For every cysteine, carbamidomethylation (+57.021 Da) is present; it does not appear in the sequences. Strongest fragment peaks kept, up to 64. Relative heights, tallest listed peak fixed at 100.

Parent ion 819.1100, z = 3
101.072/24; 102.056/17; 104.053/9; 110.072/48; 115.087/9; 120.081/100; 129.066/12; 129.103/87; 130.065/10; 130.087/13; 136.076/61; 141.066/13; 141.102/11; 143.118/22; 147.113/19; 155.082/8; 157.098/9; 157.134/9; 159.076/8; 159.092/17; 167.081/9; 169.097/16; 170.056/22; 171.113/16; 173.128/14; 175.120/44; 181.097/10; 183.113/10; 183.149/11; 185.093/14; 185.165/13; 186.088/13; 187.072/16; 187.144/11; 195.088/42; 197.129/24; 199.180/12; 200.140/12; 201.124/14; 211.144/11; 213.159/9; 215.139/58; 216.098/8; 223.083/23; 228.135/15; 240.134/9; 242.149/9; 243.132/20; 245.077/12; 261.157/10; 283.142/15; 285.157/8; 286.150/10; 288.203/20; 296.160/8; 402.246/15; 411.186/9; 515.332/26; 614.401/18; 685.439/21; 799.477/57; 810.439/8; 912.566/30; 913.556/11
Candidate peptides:
* ELADESQTLKEANLLNAVIVQR via the M+1 peak 60%
* ELADESQTLKEAN(deam)LLNAVIVQR 20%
* ELADESQ(deam)TLKEANLLNAVIVQR 10%
Source protein: NSFL1 cofactor p47 (NSFL1C, Q9UNZ2)
Location: 347-368
Peak annotations, taking the likeliest candidate:
101.072/24 Imm-Q; 102.056/17 a1; 104.053/9 none; 110.072/48 none; 115.087/9 none; 120.081/100 none; 129.066/12 none; 129.103/87 none; 130.065/10 none; 130.087/13 none; 136.076/61 none; 141.066/13 none; 141.102/11 none; 143.118/22 none; 147.113/19 none; 155.082/8 none; 157.098/9 none; 157.134/9 none; 159.076/8 none; 159.092/17 none; 167.081/9 none; 169.097/16 none; 170.056/22 none; 171.113/16 none; 173.128/14 none; 175.120/44 y1; 181.097/10 none; 183.113/10 none; 183.149/11 none; 185.093/14 none; 185.165/13 none; 186.088/13 none; 187.072/16 none; 187.144/11 none; 195.088/42 none; 197.129/24 none; 199.180/12 none; 200.140/12 none; 201.124/14 none; 211.144/11 none; 213.159/9 none; 215.139/58 a2; 216.098/8 none; 223.083/23 none; 228.135/15 none; 240.134/9 none; 242.149/9 none; 243.132/20 b2; 245.077/12 none; 261.157/10 none; 283.142/15 none; 285.157/8 internal-NAV; 286.150/10 y2-NH3; 288.203/20 none; 296.160/8 b3-H2O; 402.246/15 y3; 411.186/9 b4-H2O; 515.332/26 y4; 614.401/18 y5; 685.439/21 y6; 799.477/57 y7; 810.439/8 none; 912.566/30 y8; 913.556/11 none

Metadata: Taxonomy: Homo sapiens. The sample: material: peripheral blood mononuclear cells; treatment: untreated control; extract: cytoplasmic proteins; method: LC-MS/MS, Q Exactive. Protease: trypsin. Method used for fragmentation: HCD.